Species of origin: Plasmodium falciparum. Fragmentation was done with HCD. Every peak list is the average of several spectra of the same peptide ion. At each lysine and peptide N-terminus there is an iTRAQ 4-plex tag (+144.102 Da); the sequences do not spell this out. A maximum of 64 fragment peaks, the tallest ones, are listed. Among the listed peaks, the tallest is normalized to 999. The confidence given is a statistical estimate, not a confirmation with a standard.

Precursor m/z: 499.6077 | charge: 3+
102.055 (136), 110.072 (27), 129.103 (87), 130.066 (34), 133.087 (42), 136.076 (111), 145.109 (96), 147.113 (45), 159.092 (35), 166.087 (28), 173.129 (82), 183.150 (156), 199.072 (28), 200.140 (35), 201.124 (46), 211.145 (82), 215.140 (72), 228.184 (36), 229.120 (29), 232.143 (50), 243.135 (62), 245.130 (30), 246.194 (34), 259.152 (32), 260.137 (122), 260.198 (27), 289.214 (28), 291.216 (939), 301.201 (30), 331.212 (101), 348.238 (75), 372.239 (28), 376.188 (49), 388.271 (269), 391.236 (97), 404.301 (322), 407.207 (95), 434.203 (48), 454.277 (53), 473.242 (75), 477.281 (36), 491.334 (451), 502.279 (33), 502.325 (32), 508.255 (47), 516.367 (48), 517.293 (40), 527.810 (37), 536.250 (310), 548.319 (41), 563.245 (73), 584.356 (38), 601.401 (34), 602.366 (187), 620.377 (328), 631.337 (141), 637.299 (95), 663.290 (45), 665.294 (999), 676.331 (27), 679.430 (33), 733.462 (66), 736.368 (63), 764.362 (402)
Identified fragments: 102.055 immonium E, 145.109 whole tag, 173.129 int SL-CO, 201.124 int SL, 215.140 int IE-CO, 229.120 int EV, 232.143 a1, 243.135 int IE, 260.137 b1, 291.216 y1, 404.301 y2, 407.207 b2, 491.334 y3, 508.255 a3, 536.250 b3, 602.366 y4-H2O, 620.377 y4, 637.299 a4, 665.294 b4, 733.462 y5, 736.368 a5, 764.362 b5
Suggested sequence: DFEEVIESLK (99%)
Modified residues: only the fixed ones
Calculated monoisotopic mass: 1495.8014 Da
Share of listed intensity explained: 68%
Cleavages seen: 9 of 9
Taxon: Plasmodium falciparum